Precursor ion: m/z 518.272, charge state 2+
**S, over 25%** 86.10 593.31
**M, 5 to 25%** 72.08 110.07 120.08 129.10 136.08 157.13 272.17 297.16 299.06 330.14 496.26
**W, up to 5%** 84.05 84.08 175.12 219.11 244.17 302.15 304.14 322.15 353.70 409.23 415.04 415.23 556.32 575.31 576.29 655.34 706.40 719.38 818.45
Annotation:
y1 +R	175.12
y2 +P	272.17
y3 +H	409.23
y4 +S	496.26
y5 +P	593.31
y5^2+	297.16
y6 +I	706.40
y6^2+	353.70
b3 +[Gln->pyro-Glu]-QFA	330.14
y5-18	575.31
y5-17	576.29
a1	84.05
a3	302.15
internal-FA	219.11
internal-PSH-18	304.14
internal-PSH	322.15
imm L/I	86.10
imm H	110.07
imm F	120.08
Putative IDs:
- [Gln->pyro-Glu]-QFAIPSHPR 99%
Molecular formula: C48H70N14O12
Bonds covered: 6 of 8
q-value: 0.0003
Taxon: Mus musculus
Precursor neutral mass: 1034.529 Da

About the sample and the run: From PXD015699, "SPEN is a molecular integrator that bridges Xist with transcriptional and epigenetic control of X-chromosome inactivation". This one is from Mus musculus. Conditions of this sample: material: nuclear extract; extract: GFP-trap immunoprecipitate. The proteins underwent trypsin digestion. For these measurements the instrument was Q Exactive HF-X and fragmentation was done by HCD.